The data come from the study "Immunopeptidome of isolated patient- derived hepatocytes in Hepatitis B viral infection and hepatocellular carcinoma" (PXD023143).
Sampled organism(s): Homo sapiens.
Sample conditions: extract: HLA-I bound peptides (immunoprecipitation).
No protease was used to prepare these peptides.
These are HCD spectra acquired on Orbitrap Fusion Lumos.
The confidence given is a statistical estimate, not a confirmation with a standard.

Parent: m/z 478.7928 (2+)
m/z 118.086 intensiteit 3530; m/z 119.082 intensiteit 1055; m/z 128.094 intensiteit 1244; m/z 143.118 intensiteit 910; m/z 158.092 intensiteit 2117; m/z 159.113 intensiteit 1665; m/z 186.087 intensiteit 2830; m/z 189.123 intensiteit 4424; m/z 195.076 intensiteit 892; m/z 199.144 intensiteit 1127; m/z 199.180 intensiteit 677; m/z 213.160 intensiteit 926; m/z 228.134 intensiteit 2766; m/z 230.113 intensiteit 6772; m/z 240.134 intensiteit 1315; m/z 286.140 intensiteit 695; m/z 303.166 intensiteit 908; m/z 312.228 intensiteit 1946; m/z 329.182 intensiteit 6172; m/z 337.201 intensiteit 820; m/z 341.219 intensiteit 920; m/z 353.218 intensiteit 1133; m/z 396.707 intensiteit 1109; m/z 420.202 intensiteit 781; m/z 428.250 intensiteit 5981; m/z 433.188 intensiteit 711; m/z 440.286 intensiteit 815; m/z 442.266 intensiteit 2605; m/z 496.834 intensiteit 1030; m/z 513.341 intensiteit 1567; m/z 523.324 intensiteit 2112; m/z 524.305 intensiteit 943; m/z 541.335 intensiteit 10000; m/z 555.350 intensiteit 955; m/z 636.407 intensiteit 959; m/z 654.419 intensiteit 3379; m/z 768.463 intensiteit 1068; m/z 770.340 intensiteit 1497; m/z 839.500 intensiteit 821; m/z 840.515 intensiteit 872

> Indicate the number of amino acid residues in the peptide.
9 residues.

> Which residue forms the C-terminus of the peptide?
V, that is, valine.

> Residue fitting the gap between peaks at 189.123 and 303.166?
Observed 114.043, residue mass 114.043, matched to asparagine (N).

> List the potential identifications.
TQVVLINAV
Reliability: 0.99

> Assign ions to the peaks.
541.335 [b5]; 230.113 [b2]; 329.182 [b3]; 428.250 [b4]; 189.123 [y2]; 118.086 [y1]; 654.419 [b6]; 186.087 [int(NA)]; 228.134 [int(QV)]; 158.092 [int(NA-CO)]; 523.324 [b5-H2O]; 312.228 [int(VVL)]; 513.341 [a5]; 199.144 [int(VV)]; 768.463 [b7]; 636.407 [b6-H2O]; 524.305 [b5-NH3]; 213.160 [int(VL)]; 341.219 [int(LIN)]; 303.166 [y3]; 839.500 [b8]; 440.286 [int(QVVL)]; 286.140 [y3-NH3]

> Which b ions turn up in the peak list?
b2, b3, b4, b5, b6, b7 and b8.

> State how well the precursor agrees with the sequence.
The m/z should be 478.7924 in theory, so the error is +0.9 ppm.

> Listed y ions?
y1, y2 and y3.

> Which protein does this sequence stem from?
Talin-1 (TLN1, Q9Y490), residues 2076 to 2084.